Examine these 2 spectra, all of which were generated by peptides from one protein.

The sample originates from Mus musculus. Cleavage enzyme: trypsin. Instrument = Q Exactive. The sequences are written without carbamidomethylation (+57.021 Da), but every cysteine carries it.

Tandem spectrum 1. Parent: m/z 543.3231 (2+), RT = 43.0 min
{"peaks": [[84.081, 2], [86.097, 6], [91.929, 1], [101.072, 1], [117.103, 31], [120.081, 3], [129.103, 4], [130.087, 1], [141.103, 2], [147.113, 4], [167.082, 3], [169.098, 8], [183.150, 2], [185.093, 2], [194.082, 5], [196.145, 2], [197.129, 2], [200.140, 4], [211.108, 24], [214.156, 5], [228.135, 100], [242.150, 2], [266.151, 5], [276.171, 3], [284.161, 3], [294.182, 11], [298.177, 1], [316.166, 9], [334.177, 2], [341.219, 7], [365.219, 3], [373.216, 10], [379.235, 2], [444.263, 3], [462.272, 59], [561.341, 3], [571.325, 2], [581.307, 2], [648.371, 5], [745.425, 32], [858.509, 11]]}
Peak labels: 147.113 -> y1, 294.182 -> y2, 365.219 -> y3, 462.272 -> y4, 561.341 -> y5, 648.371 -> y6, 745.425 -> y7, 373.216 -> y7^2+, 858.509 -> y8, 228.135 -> b2, 341.219 -> b3, 129.103 -> y1-18, 130.087 -> y1-17, 276.171 -> y2-18, 444.263 -> y4-18, 211.108 -> b2-17, 200.140 -> a2, 141.103 -> internal-PA-28, 167.082 -> internal-PS-18, 169.098 -> internal-PA, 185.093 -> internal-PS, 197.129 -> internal-VP, 214.156 -> internal-QL-28, 242.150 -> internal-QL, 266.151 -> internal-PSV-18, 284.161 -> internal-PSV, 298.177 -> internal-LPS, 316.166 -> internal-PAF, 84.081 -> immonium K-17, 86.097 -> immonium L/I, 101.072 -> immonium Q, 120.081 -> immonium F
Putative peptide: VQLPSVPAFK (very strong, 99%)

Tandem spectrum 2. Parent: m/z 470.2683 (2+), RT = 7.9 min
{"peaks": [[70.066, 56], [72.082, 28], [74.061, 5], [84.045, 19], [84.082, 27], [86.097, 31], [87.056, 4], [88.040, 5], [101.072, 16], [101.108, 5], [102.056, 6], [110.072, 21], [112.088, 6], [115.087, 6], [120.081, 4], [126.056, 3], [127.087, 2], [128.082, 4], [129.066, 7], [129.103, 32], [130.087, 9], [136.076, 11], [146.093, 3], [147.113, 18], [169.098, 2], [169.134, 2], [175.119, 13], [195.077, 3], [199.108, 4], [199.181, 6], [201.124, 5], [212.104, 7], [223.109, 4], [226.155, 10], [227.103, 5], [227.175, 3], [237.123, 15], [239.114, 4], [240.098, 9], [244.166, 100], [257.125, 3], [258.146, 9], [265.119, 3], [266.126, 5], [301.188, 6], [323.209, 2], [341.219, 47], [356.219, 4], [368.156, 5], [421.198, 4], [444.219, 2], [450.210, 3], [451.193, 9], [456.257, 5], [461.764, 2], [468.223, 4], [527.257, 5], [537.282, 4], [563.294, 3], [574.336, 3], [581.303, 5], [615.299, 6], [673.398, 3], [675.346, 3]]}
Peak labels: 147.113 -> y1, 244.166 -> y2, 341.219 -> y3, 257.125 -> b2, 129.103 -> y1-18, 130.087 -> y1-17, 226.155 -> y2-18, 323.209 -> y3-18, 239.114 -> b2-18, 240.098 -> b2-17, 368.156 -> b3-17, 468.223 -> b4-18, 581.303 -> b5-18, 101.072 -> a1, 70.066 -> immonium P, 74.061 -> immonium T, 84.045 -> immonium Q-17, 84.082 -> immonium K-17, 86.097 -> immonium L/I, 101.108 -> immonium K
Putative peptide: QQQTIPPK (strong, 90%)

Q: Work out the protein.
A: Agrin (Agrn, A2ASQ1).